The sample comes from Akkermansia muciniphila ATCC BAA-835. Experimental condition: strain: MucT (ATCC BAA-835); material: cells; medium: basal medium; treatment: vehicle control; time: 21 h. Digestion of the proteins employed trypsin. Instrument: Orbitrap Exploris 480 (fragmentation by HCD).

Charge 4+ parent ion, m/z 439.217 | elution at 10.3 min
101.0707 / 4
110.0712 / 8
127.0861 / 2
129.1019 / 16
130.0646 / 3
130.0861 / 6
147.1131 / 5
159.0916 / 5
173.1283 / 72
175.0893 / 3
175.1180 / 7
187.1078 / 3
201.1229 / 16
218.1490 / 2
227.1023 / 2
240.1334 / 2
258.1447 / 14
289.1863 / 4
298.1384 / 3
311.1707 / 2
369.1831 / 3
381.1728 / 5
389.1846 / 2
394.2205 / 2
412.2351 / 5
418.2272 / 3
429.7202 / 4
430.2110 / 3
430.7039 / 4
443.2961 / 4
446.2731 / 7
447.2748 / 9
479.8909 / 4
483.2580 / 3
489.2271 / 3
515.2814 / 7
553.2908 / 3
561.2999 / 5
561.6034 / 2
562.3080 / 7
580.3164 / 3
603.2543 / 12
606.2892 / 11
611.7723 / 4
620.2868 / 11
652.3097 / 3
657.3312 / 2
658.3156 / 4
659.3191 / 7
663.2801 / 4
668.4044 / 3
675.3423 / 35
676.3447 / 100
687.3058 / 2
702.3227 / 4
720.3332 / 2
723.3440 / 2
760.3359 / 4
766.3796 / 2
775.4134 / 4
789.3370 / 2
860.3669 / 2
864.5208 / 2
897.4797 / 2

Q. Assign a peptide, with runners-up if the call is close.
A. AMREDWAKNHPEAAK (confident, 99%)

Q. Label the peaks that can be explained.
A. y1 +K at 147.1131, y2 +A at 218.1490, y3 +A at 289.1863, y4 +E at 418.2272, y5 +P at 515.2814, y5++ at 258.1447, y7 +NH at 766.3796, y9++ +AK at 483.2580, y14+++ at 561.6034, b5 at 603.2543, b6 +W at 789.3370, b7 +A at 860.3669, b10++ +KNH at 620.2868, b12+++ +PE at 489.2271, y1-H2O at 129.1019, y1-NH3 at 130.0861, y2-NH3 at 201.1229, b10-NH3++ at 611.7723, b13-NH3++ at 760.3359, a2 at 175.0893, int. PEA at 298.1384, imm. H at 110.0712, imm. W at 159.0916

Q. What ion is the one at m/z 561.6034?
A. The signal at m/z 561.6034 corresponds to y14+++, namely the last 14 residues (MREDWAKNHPEAAK), charge 3+.